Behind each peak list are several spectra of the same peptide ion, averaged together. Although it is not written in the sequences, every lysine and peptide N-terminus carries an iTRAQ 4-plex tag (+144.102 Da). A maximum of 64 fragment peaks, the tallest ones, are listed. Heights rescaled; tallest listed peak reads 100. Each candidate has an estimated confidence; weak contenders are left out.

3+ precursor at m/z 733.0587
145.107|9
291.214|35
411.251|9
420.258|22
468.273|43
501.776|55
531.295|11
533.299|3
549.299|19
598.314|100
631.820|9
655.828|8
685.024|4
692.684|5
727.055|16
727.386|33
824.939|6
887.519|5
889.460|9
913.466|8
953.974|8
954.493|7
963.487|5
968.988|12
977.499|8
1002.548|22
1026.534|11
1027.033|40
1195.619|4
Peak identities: 291.214 is y1, 420.258 is y2, 549.299 is y3, 411.251 is y4 2+, 468.273 is y5 2+, 1195.619 is y7, 598.314 is y7 2+, 655.828 is y8 2+, 913.466 is y11 2+, 977.499 is y12 2+, 887.519 is b5, 1002.548 is b6, 501.776 is b6 2+, 631.820 is b8 2+, 824.939 is b10 2+, 889.460 is b11 2+, 953.974 is b12 2+, 531.295 is y3-H2O, 968.988 is y12-NH3 2+, 727.055 is p-H2O 3+, 727.386 is p-NH3 3+, 145.107 is tag ion
ID: VQNKEDMENKEEK, 99%
Chemical formula: C81[13C]12H157N23[15N]4O31S
Calculated mass: 2196.1544 Da
Matched intensity: 86%

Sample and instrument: The sample comes from Plasmodium falciparum. The fragments were produced by HCD.